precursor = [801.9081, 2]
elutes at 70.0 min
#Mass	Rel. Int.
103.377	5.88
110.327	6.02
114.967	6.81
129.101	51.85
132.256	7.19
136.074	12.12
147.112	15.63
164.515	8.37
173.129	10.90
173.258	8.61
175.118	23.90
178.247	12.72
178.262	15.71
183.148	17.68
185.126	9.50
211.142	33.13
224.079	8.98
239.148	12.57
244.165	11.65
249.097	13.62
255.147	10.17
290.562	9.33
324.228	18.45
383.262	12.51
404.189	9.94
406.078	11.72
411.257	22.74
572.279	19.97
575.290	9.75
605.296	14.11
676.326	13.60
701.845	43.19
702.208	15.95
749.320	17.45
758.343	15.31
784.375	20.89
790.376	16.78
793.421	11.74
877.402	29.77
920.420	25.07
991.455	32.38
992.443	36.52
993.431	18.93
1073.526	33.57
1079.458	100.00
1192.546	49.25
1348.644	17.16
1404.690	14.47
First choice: ISPLLSDSNASSQQR, probability 99%
Mods: none; Chemical formula: C65H111N21O26; Calculated monoisotopic mass: 1601.8009 Da; Mass error: +0.5 ppm; Explained intensity: 38%; Bond coverage: 8 of 14; Observed mass: 1601.802 Da; Order taken from the database: I1-S2, P3-L4, S6-D7, S11-Q14
Assigned peaks:
  175.118 y1
  605.296 y5
  676.326 y6
  790.376 y7
  877.402 y8
  1079.458 y10
  1192.546 y11
  701.845 y13++
  411.257 b4
  173.129 a2
  383.262 a4
  324.228 int. PLL

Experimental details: Sample conditions: organism: Saccharomyces cerevisiae. The protease used was trypsin. The peptide ions were fragmented by HCD.